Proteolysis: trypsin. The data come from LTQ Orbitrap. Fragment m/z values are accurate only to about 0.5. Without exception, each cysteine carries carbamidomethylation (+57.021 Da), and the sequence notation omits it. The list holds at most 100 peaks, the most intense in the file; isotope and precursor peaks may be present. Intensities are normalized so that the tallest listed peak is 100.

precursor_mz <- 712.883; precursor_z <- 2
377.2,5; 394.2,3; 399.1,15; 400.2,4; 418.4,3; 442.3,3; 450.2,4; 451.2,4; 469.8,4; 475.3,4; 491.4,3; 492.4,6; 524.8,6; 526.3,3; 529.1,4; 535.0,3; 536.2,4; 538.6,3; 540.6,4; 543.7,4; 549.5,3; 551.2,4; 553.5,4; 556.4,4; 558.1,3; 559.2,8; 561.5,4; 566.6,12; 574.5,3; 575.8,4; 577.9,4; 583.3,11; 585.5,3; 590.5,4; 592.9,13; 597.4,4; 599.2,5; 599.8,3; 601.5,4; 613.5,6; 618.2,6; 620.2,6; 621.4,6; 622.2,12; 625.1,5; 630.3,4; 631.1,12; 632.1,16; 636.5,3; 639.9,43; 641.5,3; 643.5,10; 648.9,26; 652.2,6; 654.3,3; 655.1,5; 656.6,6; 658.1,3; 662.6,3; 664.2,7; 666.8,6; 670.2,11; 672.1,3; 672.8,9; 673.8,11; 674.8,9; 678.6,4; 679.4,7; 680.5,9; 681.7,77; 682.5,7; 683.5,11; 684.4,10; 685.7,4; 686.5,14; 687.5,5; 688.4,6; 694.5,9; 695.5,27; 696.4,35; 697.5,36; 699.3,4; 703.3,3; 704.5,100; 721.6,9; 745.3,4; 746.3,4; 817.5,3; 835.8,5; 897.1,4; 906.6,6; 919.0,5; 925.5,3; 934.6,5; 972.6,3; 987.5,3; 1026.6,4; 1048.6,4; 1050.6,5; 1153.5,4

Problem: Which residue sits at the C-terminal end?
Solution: K = lysine.

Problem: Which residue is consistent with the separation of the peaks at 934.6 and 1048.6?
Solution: They sit 114.0 apart, and that matches asparagine (N) (residue mass 114.0).

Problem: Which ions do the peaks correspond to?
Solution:
y3 377.2
b3 399.1
b3 iso1 400.2
y4 491.4
y5 590.5
b11^2+ 639.9
b6 721.6
b7-18 817.5
b8 934.6
y9 1026.6
b9 1048.6

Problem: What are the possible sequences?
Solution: RLEHGKNVNTEK (99%)

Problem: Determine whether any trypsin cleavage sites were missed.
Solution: Yes, 2; the enzyme did not cut after R1 and K6.

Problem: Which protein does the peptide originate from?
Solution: Eukaryotic translation initiation factor 5B (Eif5b, Q05D44), residues 613 to 624.